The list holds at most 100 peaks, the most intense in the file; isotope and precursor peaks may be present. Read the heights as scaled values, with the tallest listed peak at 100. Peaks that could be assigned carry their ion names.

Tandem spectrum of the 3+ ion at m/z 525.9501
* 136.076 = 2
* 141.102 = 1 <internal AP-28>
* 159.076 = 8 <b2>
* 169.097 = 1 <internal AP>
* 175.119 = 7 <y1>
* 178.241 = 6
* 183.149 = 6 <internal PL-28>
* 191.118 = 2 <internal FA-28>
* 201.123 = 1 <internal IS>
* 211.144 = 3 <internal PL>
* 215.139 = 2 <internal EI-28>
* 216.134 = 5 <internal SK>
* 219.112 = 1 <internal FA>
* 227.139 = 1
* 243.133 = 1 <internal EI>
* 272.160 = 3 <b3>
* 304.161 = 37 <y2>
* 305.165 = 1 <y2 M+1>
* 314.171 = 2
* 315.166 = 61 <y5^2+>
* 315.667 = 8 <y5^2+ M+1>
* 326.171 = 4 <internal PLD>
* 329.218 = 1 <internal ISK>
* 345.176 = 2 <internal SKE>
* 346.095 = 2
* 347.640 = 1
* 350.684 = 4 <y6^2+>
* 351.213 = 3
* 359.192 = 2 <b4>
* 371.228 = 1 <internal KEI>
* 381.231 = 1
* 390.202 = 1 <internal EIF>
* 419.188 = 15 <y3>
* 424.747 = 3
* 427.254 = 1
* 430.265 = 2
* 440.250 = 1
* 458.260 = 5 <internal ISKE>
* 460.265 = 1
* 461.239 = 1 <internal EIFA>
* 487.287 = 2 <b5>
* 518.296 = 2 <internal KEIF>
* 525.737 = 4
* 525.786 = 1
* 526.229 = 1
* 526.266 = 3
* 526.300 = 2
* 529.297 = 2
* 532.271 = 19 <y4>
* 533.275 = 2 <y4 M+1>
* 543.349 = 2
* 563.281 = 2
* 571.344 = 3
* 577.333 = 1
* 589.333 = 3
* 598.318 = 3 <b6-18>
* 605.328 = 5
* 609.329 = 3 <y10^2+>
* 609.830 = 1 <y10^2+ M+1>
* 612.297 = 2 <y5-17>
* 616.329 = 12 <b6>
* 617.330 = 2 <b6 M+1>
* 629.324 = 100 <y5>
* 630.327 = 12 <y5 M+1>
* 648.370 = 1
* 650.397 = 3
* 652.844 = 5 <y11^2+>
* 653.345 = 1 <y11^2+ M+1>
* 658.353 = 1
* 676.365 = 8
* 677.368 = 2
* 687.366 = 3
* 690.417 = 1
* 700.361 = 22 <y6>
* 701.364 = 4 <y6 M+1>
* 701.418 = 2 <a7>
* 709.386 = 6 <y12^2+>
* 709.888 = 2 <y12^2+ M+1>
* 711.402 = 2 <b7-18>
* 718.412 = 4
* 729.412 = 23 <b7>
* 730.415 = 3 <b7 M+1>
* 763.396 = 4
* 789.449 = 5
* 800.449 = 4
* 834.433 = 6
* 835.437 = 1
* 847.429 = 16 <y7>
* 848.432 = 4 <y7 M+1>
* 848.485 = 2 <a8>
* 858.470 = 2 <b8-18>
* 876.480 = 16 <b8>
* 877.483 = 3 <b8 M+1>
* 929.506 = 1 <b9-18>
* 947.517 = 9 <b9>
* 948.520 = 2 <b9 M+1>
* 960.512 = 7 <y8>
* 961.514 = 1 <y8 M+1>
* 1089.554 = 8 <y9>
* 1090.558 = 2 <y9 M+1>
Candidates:
1. SAISKEIFAPLDER (firm)
Modifications: none | Elemental formula: C70H114N18O23 | Calculated mass: 1574.8304 Da | Precursor error: -1.2 ppm | Explained intensity: 83% | Bond coverage: 12 of 13 | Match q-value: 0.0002 | Protein match: Syntaxin-binding protein 6 (STXBP6, Q8NFX7) | Measured neutral mass: 1574.828 Da | Residues the ladder does not order: S1-A2

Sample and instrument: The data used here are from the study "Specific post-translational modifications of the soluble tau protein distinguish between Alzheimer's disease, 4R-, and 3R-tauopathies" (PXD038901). Sample origin: Homo sapiens. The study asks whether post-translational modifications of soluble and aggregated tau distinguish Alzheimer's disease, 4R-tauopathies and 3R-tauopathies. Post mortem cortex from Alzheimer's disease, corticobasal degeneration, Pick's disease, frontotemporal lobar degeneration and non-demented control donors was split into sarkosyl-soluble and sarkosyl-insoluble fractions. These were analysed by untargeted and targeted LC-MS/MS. Sarkosyl fractionation of cortex; soluble tau immunoprecipitated (HJ8.7), insoluble pellet urea-solubilised; trypsin digestion; nanoLC C18, Orbitrap Fusion Lumos, DDA HCD for PTMs and SureQuant PRM with AQUA peptides for isoforms. Experimental condition: material: post mortem brain cortex. The protein sample was treated with trypsin for digestion. The peptide ions were fragmented by HCD; the mass spectrometer was Orbitrap Fusion Lumos.